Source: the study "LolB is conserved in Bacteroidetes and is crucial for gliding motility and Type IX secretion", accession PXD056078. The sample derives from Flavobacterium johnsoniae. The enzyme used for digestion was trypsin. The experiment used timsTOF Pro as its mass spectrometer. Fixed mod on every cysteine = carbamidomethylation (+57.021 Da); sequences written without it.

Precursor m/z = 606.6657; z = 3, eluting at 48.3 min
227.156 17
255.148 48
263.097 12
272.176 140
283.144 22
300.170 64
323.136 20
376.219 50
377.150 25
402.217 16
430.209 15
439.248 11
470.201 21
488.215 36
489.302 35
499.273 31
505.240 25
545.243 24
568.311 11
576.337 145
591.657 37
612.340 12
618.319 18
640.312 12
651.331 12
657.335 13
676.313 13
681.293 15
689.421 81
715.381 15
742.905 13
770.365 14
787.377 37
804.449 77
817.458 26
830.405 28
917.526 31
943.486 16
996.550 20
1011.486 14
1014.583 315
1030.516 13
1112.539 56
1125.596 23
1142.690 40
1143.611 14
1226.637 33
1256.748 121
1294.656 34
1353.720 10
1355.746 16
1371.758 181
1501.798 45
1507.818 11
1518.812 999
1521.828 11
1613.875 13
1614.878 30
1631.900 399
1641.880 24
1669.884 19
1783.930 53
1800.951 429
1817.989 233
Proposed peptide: WLFDNKPLDISLTQK (almost certain)
Mods: none; Precursor mass error: +1.6 ppm; Cleavages seen: 11 of 14; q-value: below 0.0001; Source protein: cytochrome-c oxidase (SAMN05444388_105281, A0A1M5PA30); Location: 624-638; Species: Flavobacterium johnsoniae; Precursor neutral mass: 1816.975 Da
Peak annotations: 272.176 = a2, 300.170 = b2, 376.219 = y3, 489.302 = y4, 499.273 = y9-17^2, 505.240 = int FDNK, 576.337 = y5, 676.313 = b5, 689.421 = y6, 787.377 = b6-17, 804.449 = y7, 917.526 = y8, 1014.583 = y9, 1112.539 = b9-17, 1142.690 = y10, 1353.720 = y12-18, 1371.758 = y12, 1501.798 = y13-17, 1518.812 = y13, 1613.875 = y14-18, 1614.878 = y14-17, 1631.900 = y14, 1817.989 = p